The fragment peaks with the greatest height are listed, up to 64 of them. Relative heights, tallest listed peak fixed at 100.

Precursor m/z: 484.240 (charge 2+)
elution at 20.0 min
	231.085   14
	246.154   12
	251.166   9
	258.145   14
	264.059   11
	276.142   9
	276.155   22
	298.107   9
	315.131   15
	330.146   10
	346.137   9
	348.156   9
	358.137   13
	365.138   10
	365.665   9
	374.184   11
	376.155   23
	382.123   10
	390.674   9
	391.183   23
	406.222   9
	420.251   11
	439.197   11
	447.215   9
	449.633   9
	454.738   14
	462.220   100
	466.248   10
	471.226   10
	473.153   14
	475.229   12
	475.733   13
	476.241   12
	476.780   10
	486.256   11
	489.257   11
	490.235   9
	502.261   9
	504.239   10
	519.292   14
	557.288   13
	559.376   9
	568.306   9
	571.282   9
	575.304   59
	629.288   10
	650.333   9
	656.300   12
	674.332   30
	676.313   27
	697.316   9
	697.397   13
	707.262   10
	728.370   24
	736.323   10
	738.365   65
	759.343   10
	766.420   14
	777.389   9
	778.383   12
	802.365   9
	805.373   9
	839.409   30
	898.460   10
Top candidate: QTYLADEK
Estimated confidence: almost certain
Mods: none
Elemental formula: C42H66N10O16
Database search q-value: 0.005
Species: Caulobacter vibrioides
Precursor neutral mass: 966.465 Da
Peptide ends: one end was not made by the enzyme
Residues whose order the peaks leave open: E7-K8
Interpreted peaks: y4 462.220 | y6 738.365 | y5 575.304 | y7 839.409 | y3 391.183 | y2 276.155 | y2-H2O 258.145 | y5-H2O 557.288

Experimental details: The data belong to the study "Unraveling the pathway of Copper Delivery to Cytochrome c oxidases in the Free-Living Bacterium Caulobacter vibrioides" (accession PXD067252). The biological source of the sample is Caulobacter vibrioides NA1000. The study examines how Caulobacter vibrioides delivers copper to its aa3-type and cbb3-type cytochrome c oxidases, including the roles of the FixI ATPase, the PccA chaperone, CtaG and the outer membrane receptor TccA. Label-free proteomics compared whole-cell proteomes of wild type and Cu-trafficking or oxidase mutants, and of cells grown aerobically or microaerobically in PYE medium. Recorded for this sample: strain: NA1000; material: whole cells. The peptides result from digestion with trypsin. MS instrument: timsTOF Pro.